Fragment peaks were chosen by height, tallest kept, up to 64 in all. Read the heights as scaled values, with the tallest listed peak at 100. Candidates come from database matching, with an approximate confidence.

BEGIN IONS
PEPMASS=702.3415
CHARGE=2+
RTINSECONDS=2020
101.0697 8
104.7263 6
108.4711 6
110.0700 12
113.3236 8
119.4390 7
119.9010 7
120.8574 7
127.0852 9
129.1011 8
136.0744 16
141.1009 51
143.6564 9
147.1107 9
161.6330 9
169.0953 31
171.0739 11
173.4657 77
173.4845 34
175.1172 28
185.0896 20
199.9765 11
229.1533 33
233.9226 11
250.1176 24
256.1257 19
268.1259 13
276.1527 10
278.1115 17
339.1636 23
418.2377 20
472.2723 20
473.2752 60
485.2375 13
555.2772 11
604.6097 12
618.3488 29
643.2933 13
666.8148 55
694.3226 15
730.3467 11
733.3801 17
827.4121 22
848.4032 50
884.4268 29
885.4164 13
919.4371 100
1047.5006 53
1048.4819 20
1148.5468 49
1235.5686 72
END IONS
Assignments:
  175.1172 y1+ +R
  418.2377 y4+ +SGV
  618.3488 y6+ +TV
  733.3801 y7+ +D
  848.4032 y8+ +D
  919.4371 y9+ +A
  1047.5006 y10+ +Q
  1148.5468 y11+ +T
  1235.5686 y12+ +S
  666.8148 y13++ +P
  169.0953 b2+ +AP
  256.1257 b3+ +S
  485.2375 b5+ +TQ
  339.1636 b4-H2O+
  141.1009 a2+
  185.0896 int PS
  101.0697 imm. Q
Peptide matches:
  APSTQADDTVSGVR [99%]
Modifications: none | Calculated monoisotopic mass: 1402.6688 Da | Mass error: -0.3 ppm | Explained intensity: 52% | Backbone bonds with an ion: 10 of 13 | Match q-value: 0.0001 | Taxon: Labeo rohita | Precursor neutral mass: 1402.668 Da | Order taken from the database: T9-V10, S11-V13

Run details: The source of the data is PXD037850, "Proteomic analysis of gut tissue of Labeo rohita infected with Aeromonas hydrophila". The biological material was derived from Labeo rohita. Recorded for this sample: material: intestine tissue; treatment: vehicle (PBS injection); time: 48 hours post infection. Digested with trypsin. MS/MS on Orbitrap Fusion, fragmentation by HCD.